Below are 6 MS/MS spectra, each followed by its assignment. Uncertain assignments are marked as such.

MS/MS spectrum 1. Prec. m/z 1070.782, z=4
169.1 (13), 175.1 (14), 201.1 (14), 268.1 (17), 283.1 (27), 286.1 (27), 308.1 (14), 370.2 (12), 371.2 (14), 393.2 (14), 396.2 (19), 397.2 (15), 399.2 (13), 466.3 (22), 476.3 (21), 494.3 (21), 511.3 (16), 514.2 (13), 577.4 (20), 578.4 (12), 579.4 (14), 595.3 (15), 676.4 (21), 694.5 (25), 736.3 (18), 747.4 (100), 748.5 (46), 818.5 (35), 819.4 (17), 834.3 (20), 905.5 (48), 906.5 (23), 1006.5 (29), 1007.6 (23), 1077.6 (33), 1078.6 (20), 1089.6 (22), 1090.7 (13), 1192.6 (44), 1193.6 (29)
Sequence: unknown

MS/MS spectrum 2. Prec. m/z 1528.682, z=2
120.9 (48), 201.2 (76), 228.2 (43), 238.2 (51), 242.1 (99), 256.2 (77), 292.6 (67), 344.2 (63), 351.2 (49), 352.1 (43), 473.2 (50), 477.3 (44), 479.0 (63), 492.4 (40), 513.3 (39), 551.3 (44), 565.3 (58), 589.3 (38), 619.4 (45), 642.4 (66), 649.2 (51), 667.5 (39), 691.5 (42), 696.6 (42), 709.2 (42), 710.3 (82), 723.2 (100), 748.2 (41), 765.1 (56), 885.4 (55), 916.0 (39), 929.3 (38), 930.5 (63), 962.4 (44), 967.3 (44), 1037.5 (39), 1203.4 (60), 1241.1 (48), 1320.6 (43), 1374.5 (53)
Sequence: no confident match

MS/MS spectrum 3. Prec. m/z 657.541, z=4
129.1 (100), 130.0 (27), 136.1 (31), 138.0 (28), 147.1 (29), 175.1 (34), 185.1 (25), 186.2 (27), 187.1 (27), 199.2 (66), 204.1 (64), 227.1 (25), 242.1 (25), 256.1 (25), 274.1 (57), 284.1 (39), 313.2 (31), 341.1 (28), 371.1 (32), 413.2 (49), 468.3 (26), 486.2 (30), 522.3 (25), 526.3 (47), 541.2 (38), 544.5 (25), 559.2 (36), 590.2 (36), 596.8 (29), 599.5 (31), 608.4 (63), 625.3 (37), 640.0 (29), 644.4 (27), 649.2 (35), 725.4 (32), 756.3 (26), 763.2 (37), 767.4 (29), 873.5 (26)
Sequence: none found

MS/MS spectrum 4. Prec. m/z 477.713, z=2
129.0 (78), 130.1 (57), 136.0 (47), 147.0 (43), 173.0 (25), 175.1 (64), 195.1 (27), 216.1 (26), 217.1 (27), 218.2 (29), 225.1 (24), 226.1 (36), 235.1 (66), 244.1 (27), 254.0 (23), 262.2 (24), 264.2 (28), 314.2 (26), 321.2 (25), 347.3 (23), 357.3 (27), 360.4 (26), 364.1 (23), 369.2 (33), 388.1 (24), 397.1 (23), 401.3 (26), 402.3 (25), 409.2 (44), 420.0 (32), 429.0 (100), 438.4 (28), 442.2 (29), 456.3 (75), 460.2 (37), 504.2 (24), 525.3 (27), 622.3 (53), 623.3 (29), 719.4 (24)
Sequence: HPPS(+79.97)PPSR
Probability correct: 0.98
Lower-ranked matches: none
Chemical formula: C38H60N13O14P | Organism: Mus musculus | Residues whose order the peaks leave open: P3-S4
Peak assignments:
y1 175.1
b2-H2O 217.1
b2 235.1
y2-H2O 244.1
y2 262.2
b3-H2O 314.2
b6++ 347.3
b4-H3PO4 401.3
y7++ 409.2
parent-H3PO4++ 429.0
y4 456.3
y5-H3PO4 525.3
y6-H3PO4 622.3
y7-H3PO4 719.4

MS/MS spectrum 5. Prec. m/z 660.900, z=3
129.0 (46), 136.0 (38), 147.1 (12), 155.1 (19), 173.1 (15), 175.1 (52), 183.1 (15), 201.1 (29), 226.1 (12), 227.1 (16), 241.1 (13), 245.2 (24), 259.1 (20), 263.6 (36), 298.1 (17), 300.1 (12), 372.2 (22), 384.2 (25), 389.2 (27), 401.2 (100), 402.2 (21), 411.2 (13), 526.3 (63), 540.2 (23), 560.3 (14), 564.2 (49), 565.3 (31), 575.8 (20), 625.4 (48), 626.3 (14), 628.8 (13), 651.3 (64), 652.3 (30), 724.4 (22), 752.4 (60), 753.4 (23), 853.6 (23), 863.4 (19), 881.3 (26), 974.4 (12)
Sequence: no reliable match

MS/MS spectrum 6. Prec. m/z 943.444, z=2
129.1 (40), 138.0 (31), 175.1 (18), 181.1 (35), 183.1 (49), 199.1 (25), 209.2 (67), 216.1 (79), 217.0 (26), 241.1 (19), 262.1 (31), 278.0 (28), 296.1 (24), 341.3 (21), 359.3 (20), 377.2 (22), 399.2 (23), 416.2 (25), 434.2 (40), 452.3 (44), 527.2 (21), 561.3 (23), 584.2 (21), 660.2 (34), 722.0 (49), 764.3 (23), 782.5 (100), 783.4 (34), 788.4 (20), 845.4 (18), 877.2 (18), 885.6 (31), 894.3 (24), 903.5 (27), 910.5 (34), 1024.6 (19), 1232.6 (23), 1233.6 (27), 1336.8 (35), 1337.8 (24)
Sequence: HASSS(+79.97)PESLKPTPAPGSR
Probability correct: 0.60
Lower-ranked matches: HASS(+79.97)SPESLKPTPAPGSR 0.25; HAS(+79.97)SSPESLKPTPAPGSR 0.05
Organism: Mus musculus
Peak assignments for the leading candidate:
y1 175.1
a2 181.1
b2 209.2
y2 262.1
b3-H2O 278.0
b3 296.1
y4-NH3 399.2
y4 416.2
b5-H3PO4 452.3
y6 584.2
y8-H2O or b16-H3PO4++ 764.3
y8 782.5
y8 13C 783.4
b8-H2O 845.4
y9 910.5
y13 1336.8
y13 13C 1337.8

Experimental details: Organism of origin: Mus musculus. Note that the instrument was Orbitrap Fusion Lumos. MS2 resolution: low (0.5 m/z tolerance).